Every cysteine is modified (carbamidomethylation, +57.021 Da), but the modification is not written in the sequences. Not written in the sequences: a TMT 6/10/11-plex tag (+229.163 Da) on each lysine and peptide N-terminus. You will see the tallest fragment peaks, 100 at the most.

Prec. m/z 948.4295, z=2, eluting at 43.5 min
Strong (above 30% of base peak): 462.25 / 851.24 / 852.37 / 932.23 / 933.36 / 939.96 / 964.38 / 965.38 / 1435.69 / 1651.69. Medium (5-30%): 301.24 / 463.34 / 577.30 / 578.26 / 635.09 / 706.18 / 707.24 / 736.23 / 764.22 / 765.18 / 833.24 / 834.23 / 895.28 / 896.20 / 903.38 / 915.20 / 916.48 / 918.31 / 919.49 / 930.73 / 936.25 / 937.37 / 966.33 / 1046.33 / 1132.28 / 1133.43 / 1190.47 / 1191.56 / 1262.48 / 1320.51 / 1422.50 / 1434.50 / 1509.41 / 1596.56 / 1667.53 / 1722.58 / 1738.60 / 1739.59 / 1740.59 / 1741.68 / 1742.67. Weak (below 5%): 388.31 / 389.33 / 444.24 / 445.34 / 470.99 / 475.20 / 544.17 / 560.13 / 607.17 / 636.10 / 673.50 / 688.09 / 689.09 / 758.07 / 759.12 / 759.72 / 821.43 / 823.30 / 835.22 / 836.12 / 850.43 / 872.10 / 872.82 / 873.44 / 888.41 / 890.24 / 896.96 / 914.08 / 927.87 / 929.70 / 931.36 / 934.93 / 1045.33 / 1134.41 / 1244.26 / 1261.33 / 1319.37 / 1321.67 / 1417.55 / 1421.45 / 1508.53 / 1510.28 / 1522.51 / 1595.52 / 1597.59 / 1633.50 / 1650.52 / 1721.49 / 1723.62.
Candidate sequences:
- ASSCESIPEEDSEAR - very strong
Modifications: only the fixed ones; Chemical formula: C72[13C]4H123N20[15N]O33S; Monoisotopic mass: 1894.8417 Da; Precursor error: +1.4 ppm; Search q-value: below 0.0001; Source protein: A-kinase anchor protein SPHKAP (Sphkap, Q6NSW3); Residues: 1065-1079; Species: Mus musculus; Residues the ladder does not order: P8-E9, S12-E13
Fragment ions: 462.25: y4, 577.30: y5, 706.18: y6, 932.23: y8, 1045.33: y9, 1132.28: y10, 1261.33: y11, 1421.45: y12, 1508.53: y13, 1595.52: y14, 301.24: b1, 475.20: b3, 635.09: b4, 764.22: b5, 851.24: b6, 964.38: b7, 1190.47: b9, 1319.37: b10, 1434.50: b11, 1650.52: b13, 1721.49: b14, 444.24: y4-H2O, 560.13: y5-NH3, 688.09: y6-H2O, 915.20: y8-NH3, 833.24: b6-H2O, 607.17: a4, 736.23: a5, 823.30: a6, 463.34: y4 isotope, 578.26: y5 isotope

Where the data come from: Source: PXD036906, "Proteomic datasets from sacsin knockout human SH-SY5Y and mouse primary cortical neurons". The biological material was derived from Mus musculus. Proteins were proteolysed with trypsin. Fragmentation method: CID. Fragment tolerance: 0.5 m/z.